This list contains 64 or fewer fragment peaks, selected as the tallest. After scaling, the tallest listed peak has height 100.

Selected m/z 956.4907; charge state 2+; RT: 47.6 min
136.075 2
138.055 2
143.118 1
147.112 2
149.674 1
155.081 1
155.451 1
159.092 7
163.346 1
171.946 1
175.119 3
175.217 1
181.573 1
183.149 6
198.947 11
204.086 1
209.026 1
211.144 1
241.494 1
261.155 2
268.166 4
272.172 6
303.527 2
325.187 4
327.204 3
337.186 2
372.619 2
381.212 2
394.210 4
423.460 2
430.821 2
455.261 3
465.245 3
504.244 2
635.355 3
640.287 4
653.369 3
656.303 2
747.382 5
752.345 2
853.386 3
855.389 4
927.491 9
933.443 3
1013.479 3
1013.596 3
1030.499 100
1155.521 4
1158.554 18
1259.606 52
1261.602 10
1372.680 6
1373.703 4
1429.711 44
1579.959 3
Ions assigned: 175.119 (y1); 272.172 (y2); 747.382 (y6); 933.443 (y8); 1030.499 (y9); 1158.554 (y10); 1259.606 (y11); 1372.680 (y12); 1429.711 (y13); 1013.479 (y9-NH3); 465.245 (b6-H2O); 635.355 (b8-H2O); 155.081 (internal-GP); 183.149 (internal-PI-CO); 211.144 (internal-PI); 268.166 (internal-GPI); 325.187 (internal-GPIG)
Candidates, best first:
1. GASGPIGLTQPGEIC[+57.0215]TTPR	90%
Modifications: carbamidomethylation on C15
Theoretical neutral mass: 1910.9520 Da
Error: +7.8 ppm
Explained intensity: 70%
Cleavages seen: 9 of 18
Taxon: Schistosoma mansoni
Observed mass: 1910.967 Da
Order taken from the database: G1-I6, G12-E13, I14-T17

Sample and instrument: The sample comes from Schistosoma mansoni. Recorded for this sample: material: esophageal fragment; time: adult, 45 days after mouse infection. Protease for the digest: trypsin.